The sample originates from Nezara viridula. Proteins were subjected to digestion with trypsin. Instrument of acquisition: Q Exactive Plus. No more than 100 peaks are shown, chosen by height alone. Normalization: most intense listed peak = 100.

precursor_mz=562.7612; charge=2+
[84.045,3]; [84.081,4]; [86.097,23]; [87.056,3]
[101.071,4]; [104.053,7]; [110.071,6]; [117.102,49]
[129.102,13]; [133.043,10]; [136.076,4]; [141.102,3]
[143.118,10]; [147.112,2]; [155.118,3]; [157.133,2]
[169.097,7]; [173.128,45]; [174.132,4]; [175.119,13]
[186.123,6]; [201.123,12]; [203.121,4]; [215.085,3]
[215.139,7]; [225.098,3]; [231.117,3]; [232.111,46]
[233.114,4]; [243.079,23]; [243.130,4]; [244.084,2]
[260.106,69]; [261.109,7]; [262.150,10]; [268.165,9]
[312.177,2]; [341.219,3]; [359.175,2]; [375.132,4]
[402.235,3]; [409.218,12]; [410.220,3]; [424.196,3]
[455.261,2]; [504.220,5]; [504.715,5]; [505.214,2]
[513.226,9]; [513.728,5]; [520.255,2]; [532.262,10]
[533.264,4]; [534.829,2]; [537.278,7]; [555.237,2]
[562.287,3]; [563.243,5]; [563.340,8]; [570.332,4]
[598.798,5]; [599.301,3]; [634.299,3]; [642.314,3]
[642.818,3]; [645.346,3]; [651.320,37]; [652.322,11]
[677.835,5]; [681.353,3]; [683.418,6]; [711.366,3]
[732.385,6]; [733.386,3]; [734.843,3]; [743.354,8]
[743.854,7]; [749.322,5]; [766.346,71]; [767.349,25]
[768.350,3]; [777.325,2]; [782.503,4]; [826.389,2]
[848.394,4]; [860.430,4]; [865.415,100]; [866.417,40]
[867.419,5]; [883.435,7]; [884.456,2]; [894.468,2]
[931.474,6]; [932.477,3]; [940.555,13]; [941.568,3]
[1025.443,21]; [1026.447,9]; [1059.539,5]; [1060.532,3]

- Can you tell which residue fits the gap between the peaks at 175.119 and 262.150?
  gap=87.031; residue=serine (S); residue mass=87.032

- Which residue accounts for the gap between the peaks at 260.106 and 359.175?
  Observed 99.069, residue mass 99.068, matched to valine (V).

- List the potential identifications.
  VC(cam)VDNQFSR
Probability: 99%

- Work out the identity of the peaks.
  immonium Q-NH3 = 84.045, immonium N = 87.056, immonium Q = 101.071, immonium C(cam) = 133.043, y(1) = 175.119, a(2) = 232.111, a(2) isotope = 233.114, b(2) = 260.106, b(2) isotope = 261.109, y(2) = 262.150, b(3) = 359.175, int(C(cam)VD) = 375.132, y(3) = 409.218, y(3) isotope = 410.220, y(8)-H2O++ = 504.220, y(8)-NH3++ = 504.715, y(8)-NH3++ isotope = 505.214, y(8)++ = 513.226, y(8)++ isotope = 513.728, y(4)-NH3 = 520.255, y(4) = 537.278, y(5)-NH3 = 634.299, y(5) = 651.320, y(5) isotope = 652.322, y(6)-NH3 = 749.322, y(6) = 766.346, y(6) isotope = 767.349, y(6) 2nd isotope = 768.350, y(7)-NH3 = 848.394, y(7) = 865.415, y(7) isotope = 866.417, y(7) 2nd isotope = 867.419, y(8) = 1025.443, y(8) isotope = 1026.447
Likely also present: VMVNPENPPK/2 at m/z 562.79, with y(1) = 147.112, b(2) = 231.117, y(3) = 341.219, y(4) = 455.261, y(6) = 681.353, y(8) = 894.468